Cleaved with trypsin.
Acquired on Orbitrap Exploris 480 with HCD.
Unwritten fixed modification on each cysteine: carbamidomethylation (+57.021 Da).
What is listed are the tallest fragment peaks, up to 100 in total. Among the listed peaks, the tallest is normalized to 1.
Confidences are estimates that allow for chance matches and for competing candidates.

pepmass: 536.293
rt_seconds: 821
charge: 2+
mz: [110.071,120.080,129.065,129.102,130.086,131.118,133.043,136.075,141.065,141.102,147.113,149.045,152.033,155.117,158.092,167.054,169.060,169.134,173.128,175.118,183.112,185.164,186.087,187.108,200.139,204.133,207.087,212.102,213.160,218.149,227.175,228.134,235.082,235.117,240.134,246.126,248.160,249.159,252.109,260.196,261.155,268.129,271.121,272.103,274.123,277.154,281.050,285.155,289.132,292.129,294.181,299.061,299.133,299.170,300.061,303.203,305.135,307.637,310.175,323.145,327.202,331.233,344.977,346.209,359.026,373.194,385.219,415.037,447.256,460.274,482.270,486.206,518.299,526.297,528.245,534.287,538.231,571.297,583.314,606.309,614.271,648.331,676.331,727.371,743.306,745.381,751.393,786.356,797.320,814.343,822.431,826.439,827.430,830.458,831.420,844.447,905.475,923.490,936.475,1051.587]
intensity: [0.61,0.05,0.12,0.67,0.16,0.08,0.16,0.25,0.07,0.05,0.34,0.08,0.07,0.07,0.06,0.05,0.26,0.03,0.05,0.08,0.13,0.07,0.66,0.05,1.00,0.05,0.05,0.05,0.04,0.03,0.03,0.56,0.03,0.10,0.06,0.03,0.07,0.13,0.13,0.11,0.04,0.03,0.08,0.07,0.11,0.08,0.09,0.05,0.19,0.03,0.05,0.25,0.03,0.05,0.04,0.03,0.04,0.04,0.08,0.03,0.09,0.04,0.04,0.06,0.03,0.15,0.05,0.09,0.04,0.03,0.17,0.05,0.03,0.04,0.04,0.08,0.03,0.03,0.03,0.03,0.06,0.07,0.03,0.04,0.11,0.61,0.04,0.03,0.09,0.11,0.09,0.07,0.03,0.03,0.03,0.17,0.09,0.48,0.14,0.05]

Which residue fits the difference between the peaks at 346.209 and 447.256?
Measured gap 101.047 versus residue mass 101.048: a match to threonine (T).

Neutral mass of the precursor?
1070.571 Da = 2 × (m/z − 1.00728).

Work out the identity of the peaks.
y1 at 147.113, y2 at 218.149, y4 at 346.209, y5 at 447.256, y6 at 534.287, y7 at 648.331, y8 at 745.381, y8++ at 373.194, y9 at 844.447, b2 at 228.134, b3 at 327.202, y1-H2O at 129.102, y1-NH3 at 130.086, y8-H2O at 727.371, y9-H2O at 826.439, y9-NH3 at 827.430, b3-NH3 at 310.175, a2 at 200.139, internal PNS at 299.133

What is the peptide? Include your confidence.
1) NIVPNSTGAAK: firm, 99%

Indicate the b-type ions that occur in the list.
b2 and b3.